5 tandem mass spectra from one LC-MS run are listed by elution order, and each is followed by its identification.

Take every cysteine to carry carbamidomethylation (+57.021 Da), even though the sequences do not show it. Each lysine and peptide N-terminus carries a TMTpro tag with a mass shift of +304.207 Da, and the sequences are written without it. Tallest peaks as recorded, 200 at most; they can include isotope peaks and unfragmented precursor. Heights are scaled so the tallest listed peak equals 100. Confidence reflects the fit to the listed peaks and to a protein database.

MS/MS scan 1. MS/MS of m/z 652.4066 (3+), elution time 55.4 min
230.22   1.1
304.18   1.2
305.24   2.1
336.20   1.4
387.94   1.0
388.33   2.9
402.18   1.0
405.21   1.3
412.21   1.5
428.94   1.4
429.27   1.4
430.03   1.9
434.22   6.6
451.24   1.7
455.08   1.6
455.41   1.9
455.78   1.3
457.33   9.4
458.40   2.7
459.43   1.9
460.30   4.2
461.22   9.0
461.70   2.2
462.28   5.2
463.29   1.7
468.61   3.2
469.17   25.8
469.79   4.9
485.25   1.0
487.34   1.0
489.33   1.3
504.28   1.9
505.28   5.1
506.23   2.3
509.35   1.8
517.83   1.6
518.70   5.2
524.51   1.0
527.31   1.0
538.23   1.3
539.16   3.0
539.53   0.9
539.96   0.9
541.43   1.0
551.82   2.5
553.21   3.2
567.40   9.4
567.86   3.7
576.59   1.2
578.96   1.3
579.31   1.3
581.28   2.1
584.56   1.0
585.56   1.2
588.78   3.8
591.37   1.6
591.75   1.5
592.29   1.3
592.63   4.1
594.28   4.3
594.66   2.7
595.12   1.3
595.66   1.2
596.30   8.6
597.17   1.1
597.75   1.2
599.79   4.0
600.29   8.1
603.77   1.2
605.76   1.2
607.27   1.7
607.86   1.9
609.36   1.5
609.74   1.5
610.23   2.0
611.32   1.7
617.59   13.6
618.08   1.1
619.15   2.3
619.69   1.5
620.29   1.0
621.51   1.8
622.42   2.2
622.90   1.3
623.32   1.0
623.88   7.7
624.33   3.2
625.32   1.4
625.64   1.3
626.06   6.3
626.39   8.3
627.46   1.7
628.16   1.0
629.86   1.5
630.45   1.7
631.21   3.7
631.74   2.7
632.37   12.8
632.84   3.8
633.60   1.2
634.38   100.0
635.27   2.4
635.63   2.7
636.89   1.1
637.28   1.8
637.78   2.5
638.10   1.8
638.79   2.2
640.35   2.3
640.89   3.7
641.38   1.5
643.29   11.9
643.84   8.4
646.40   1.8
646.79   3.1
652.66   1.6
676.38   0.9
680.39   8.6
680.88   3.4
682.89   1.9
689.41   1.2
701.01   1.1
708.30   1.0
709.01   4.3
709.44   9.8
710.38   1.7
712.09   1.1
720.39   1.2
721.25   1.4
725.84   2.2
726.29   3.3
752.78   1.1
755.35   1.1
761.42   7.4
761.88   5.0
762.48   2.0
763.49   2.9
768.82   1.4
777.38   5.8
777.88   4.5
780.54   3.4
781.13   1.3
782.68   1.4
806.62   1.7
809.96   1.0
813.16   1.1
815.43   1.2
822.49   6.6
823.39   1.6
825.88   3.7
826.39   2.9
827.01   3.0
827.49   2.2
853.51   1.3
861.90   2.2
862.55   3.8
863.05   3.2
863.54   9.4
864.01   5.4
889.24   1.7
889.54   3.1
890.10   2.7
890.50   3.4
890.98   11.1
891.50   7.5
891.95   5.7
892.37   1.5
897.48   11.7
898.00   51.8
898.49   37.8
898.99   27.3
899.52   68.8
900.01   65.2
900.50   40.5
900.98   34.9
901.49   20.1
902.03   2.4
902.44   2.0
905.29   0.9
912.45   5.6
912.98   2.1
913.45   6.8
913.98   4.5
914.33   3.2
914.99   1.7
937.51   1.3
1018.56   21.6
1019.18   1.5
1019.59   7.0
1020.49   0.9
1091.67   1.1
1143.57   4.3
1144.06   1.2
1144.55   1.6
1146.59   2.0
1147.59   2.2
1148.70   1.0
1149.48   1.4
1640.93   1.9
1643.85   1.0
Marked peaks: 539.16 = y(4)+; 596.30 = y(5)+ +G; 709.44 = y(6)+ +L; 822.49 = y(7)+ +I; 461.22 = y(8)++ +V; 1018.56 = y(9)+ +P; 761.42 = y(11)++ +AK; 434.22 = b(1)+ +E; 505.28 = b(2)+ +A; 469.17 = b(3)++ +K; 567.40 = b(5)++ +PV; 623.88 = b(6)++ +I; 680.39 = b(7)++ +L; 709.01 = b(8)++ +G; 890.98 = b(11)++ +HVQ; 506.23 = b(2)+ isotope; 597.17 = y(5)+ isotope; 710.38 = y(6)+ isotope; 823.39 = y(7)+ isotope
Peptide: EAKPVILGHVQR
P(correct): 0.90

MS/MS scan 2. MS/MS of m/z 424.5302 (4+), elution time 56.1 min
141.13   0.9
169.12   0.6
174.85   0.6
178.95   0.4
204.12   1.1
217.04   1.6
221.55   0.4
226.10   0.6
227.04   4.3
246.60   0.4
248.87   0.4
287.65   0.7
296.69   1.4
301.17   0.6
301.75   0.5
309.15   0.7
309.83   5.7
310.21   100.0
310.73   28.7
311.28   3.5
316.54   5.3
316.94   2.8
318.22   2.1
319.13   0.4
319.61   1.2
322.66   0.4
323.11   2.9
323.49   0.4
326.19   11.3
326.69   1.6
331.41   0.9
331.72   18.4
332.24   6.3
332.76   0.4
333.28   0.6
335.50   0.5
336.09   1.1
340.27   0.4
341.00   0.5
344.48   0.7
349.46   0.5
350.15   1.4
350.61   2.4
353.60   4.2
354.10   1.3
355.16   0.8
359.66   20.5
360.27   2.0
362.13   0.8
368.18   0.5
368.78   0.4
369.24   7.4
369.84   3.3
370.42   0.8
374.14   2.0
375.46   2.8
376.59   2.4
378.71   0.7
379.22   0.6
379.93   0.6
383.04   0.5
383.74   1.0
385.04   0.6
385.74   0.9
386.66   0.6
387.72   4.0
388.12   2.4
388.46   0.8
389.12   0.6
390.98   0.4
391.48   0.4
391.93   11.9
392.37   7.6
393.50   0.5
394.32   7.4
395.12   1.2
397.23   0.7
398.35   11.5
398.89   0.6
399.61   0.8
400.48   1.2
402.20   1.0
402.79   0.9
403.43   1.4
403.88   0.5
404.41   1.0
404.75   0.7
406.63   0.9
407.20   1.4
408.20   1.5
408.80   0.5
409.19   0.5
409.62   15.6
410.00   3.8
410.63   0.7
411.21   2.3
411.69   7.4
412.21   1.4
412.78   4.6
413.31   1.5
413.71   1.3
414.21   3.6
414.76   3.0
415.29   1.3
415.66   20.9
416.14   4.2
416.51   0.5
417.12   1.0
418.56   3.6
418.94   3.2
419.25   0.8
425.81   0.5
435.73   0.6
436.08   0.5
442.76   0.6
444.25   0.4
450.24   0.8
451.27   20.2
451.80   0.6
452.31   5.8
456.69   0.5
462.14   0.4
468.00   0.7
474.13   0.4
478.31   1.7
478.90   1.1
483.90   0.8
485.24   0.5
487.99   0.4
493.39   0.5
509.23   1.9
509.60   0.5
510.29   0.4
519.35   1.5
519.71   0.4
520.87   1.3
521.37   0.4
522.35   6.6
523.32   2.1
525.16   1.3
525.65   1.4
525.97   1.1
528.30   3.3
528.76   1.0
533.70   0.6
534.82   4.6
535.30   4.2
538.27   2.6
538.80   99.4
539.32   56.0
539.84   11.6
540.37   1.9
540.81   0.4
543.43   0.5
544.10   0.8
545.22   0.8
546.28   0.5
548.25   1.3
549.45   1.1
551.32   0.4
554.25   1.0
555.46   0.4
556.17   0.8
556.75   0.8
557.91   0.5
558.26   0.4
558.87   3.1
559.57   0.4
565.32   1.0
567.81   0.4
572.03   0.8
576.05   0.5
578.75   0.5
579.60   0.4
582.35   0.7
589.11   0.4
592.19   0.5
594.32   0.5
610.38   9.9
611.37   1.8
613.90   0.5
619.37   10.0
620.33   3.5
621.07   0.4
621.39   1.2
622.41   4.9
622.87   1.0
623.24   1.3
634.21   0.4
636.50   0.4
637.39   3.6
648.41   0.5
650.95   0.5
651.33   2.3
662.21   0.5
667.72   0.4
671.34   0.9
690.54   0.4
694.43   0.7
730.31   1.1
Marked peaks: 451.27 = y(1)+ +K; 522.35 = y(2)+ +A; 619.37 = y(3)+ +P; 310.21 = y(3)++; 538.80 = b(4)++; 523.32 = y(2)+ isotope; 620.33 = y(3)+ isotope
Peptide: KLPEPAK
P(correct): 0.85

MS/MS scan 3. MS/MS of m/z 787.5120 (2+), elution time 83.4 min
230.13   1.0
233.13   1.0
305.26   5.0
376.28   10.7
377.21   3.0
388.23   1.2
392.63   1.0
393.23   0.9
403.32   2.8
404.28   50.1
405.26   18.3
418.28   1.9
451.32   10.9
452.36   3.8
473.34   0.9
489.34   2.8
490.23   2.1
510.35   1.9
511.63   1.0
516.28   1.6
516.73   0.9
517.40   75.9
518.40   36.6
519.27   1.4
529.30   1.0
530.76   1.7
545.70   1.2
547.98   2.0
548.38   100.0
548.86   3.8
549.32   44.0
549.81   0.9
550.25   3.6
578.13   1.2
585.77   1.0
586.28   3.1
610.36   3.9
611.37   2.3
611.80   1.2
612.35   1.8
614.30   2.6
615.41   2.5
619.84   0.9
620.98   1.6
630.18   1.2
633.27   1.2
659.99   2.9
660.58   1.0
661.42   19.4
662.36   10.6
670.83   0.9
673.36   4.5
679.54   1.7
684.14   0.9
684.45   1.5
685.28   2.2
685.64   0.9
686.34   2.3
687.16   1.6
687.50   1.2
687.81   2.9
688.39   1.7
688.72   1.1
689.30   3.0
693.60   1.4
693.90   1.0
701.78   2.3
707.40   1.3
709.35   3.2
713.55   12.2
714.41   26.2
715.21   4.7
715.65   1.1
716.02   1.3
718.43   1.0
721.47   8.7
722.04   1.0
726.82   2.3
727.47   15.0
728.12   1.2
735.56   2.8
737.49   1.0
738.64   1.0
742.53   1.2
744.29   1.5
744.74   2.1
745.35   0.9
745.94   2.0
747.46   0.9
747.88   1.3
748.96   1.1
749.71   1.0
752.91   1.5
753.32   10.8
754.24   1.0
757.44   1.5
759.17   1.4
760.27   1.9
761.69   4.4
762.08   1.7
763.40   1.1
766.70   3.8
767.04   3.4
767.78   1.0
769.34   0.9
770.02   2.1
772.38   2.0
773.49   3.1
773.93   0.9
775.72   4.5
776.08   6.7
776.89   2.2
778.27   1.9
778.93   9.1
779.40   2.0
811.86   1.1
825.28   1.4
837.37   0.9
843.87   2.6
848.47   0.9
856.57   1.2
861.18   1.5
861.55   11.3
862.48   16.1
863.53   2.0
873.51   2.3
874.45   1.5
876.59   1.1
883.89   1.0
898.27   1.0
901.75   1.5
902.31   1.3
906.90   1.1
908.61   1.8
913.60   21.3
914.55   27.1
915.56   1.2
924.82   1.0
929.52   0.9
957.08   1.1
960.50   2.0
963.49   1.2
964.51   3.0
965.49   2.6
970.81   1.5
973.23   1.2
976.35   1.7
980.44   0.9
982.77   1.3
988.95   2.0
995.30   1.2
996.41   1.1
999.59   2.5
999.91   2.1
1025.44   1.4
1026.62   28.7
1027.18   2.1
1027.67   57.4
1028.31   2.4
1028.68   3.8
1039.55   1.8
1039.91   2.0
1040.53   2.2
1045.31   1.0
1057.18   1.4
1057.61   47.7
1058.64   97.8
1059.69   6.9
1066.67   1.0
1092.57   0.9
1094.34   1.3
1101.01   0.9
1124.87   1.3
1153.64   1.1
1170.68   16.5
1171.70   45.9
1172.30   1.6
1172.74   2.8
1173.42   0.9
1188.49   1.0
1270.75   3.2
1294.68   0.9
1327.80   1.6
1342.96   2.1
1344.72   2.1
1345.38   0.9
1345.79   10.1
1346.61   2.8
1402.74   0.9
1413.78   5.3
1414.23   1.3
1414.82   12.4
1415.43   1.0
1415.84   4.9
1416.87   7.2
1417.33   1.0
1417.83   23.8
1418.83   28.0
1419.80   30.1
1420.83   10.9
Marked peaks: 451.32 = y(1)+ +K; 548.38 = y(2)+ +P; 661.42 = y(3)+ +L; 861.55 = y(5)+ +AE; 1057.61 = y(7)+ +PV; 1170.68 = y(8)+ +L; 404.28 = b(1)+ +V; 517.40 = b(2)+ +L; 614.30 = b(3)+ +P; 713.55 = b(4)+ +V; 913.60 = b(6)+ +AE; 1026.62 = b(7)+ +L; 773.49 = y(4)-NH3+; 376.28 = a(1)+; 489.34 = a(2)+; 405.26 = b(1)+ isotope; 452.36 = y(1)+ isotope; 662.36 = y(3)+ isotope
Peptide: VLPVAELPK
P(correct): 0.99

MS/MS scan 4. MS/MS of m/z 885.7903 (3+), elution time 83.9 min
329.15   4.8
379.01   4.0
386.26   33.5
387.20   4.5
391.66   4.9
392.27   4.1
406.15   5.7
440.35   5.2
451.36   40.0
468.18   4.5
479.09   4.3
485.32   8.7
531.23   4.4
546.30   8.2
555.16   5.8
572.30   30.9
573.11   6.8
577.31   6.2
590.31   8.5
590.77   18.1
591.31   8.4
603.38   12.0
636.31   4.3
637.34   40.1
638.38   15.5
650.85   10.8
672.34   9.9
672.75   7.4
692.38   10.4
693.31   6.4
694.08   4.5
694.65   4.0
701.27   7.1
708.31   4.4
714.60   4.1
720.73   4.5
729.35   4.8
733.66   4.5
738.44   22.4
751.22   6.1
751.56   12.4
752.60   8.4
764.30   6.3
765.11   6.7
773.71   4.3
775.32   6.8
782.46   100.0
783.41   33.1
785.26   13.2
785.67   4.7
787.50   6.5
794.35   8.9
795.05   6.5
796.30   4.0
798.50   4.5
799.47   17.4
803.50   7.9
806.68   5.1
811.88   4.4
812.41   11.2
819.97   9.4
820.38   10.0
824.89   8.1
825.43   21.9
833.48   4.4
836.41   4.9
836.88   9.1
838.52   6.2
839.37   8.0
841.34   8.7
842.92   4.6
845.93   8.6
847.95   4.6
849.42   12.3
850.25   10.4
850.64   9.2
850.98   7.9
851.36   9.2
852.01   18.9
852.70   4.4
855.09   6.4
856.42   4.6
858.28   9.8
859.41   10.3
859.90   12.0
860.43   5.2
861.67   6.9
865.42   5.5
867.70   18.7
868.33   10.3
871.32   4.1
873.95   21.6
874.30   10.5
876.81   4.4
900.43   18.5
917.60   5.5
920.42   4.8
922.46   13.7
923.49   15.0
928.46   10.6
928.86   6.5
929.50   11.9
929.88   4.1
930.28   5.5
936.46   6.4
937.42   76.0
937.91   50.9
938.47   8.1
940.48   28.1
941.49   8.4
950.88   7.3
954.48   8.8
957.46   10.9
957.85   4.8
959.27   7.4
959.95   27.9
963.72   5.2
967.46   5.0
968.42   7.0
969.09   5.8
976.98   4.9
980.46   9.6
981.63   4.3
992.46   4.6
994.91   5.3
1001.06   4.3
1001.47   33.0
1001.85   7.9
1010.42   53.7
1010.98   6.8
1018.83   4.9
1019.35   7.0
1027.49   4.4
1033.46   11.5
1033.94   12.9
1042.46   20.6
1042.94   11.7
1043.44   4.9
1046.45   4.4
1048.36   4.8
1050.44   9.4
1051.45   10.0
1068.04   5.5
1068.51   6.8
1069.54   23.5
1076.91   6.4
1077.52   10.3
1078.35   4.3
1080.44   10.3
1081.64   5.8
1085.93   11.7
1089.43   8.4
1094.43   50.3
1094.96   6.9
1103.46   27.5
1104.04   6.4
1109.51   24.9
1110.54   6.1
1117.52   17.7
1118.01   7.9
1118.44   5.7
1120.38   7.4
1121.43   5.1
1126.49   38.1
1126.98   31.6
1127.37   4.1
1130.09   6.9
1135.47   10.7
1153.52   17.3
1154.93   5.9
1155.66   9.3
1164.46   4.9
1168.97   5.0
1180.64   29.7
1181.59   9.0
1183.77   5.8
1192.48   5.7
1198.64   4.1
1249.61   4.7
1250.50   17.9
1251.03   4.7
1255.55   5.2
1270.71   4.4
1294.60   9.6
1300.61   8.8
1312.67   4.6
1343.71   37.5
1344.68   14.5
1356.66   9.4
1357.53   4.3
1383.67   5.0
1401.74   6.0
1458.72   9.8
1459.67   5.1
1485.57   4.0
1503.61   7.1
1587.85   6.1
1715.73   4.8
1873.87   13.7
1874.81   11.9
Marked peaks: 329.15 = y(3)+ +GPR; 386.26 = y(4)+ +G; 485.32 = y(5)+ +V; 572.30 = y(6)+ +S; 782.46 = y(8)+ +PL; 940.48 = y(10)+ +GT; 1068.51 = y(11)+ +Q; 1312.67 = y(13)+ +DE; 738.44 = y(14)++ +Y; 838.52 = y(16)++ +EA; 1094.43 = y(22)++; 751.56 = b(4)+; 980.46 = b(7)+ +GAT; 1109.51 = b(8)+ +E; 1180.64 = b(9)+ +A; 1343.71 = b(10)+ +Y; 1458.72 = b(11)+ +D; 1587.85 = b(12)+ +E; 794.35 = b(12)++; 1873.87 = b(15)+ +QGT; 937.42 = b(15)++; 1042.46 = b(17)++ +PL; 1135.47 = b(19)++ +SV; 922.46 = y(10)-H2O+; 923.49 = y(10)-NH3+; 1294.60 = y(13)-H2O+; 849.42 = b(13)-H2O++; 928.46 = b(15)-H2O++; 1126.49 = b(19)-H2O++; 387.20 = y(4)+ isotope; 573.11 = y(6)+ isotope; 783.41 = y(8)+ isotope; 941.49 = y(10)+ isotope; 981.63 = b(7)+ isotope; 1110.54 = b(8)+ isotope; 1181.59 = b(9)+ isotope; 1344.68 = b(10)+ isotope; 1459.67 = b(11)+ isotope; 1874.81 = b(15)+ isotope
Peptide: YGILGATEAYDEQGTPLSVGGPR
P(correct): 0.99

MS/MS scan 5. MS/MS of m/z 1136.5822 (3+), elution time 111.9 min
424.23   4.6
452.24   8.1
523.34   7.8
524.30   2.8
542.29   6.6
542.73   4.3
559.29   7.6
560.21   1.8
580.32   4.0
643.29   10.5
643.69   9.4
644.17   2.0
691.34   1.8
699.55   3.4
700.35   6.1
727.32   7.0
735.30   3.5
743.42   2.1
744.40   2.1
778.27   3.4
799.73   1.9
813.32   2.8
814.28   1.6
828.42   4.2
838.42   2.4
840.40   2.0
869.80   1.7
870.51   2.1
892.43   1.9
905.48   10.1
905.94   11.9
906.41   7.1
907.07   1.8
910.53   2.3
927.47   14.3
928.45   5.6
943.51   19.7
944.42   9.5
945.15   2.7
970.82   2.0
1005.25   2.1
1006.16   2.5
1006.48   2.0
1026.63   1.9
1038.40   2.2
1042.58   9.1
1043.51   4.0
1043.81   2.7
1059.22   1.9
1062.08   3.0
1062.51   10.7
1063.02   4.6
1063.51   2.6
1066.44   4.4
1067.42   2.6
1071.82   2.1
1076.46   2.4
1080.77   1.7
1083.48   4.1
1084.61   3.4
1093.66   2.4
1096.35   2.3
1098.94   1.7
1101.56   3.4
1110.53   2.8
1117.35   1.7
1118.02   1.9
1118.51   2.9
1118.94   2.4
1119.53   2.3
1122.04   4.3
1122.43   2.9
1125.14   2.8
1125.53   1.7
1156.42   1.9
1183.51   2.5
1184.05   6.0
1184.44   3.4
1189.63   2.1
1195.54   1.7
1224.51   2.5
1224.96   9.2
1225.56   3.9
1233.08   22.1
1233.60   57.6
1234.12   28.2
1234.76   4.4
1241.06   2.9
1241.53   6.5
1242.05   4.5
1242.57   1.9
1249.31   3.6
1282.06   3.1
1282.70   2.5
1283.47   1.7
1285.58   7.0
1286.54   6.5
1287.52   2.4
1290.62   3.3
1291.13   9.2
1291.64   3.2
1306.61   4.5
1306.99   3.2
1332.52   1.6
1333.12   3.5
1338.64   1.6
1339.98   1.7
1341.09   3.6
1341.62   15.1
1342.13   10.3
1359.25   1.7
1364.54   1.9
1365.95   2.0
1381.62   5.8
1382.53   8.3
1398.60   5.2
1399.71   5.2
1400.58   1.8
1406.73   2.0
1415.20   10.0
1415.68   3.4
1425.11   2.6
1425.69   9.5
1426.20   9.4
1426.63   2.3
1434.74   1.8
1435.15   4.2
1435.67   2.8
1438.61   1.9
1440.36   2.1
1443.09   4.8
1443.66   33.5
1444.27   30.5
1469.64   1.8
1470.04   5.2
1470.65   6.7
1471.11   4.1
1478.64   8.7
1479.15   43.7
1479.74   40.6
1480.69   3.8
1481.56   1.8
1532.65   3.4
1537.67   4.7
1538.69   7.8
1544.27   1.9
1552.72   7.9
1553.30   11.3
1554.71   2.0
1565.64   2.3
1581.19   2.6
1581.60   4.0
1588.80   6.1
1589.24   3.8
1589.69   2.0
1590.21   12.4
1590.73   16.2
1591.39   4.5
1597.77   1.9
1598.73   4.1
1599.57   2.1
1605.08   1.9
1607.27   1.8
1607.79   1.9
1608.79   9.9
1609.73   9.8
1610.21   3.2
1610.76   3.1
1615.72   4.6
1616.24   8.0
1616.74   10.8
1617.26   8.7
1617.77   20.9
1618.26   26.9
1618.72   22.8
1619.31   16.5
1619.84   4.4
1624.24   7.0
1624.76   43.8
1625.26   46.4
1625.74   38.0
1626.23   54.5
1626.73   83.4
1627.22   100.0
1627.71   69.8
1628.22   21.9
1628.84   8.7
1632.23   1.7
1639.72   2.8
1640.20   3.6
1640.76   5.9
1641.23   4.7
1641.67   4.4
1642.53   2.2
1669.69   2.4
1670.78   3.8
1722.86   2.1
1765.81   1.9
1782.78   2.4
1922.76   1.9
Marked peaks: 559.29 = y(5)+; 927.47 = y(9)+; 1083.48 = y(10)+ +R; 905.94 = y(17)++; 1062.51 = y(20)++ +LAE; 1233.60 = y(23)++ +VNE; 1291.13 = y(24)++ +D; 1341.62 = y(25)++ +T; 1443.66 = y(27)++ +GF; 1479.15 = y(28)++ +A; 452.24 = b(1)+ +F; 523.34 = b(2)+ +A; 580.32 = b(3)+ +G; 727.32 = b(4)+ +F; 828.42 = b(5)+ +T; 943.51 = b(6)+ +D; 1042.58 = b(7)+ +V; 1285.58 = b(9)+ +NE; 643.29 = b(9)++; 1598.73 = b(12)+ +LAE; 1425.69 = b(24)++; 1617.77 = b(28)++; 1479.74 = y(13)-H2O+; 524.30 = b(2)+ isotope; 560.21 = y(5)+ isotope; 928.45 = y(9)+ isotope; 944.42 = b(6)+ isotope; 1043.51 = b(7)+ isotope; 1084.61 = y(10)+ isotope; 1286.54 = b(9)+ isotope; 1599.57 = b(12)+ isotope
Peptide: FAGFTDVNELAEAIAGVWERPAAEVNGNR
P(correct): 0.99

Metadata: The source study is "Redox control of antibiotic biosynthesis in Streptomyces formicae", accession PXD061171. The sample material stems from Streptomyces formicae. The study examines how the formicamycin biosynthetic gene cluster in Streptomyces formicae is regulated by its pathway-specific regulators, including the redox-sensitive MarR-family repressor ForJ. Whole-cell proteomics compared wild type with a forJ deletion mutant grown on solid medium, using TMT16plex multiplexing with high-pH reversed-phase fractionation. Experimental condition: material: whole-cell biomass; medium: SFM agar; time: 5 days growth. Proteolysis: trypsin. Instrument and fragmentation method: Orbitrap Eclipse, CID. The fragment scans are low resolution (about ±0.5 m/z).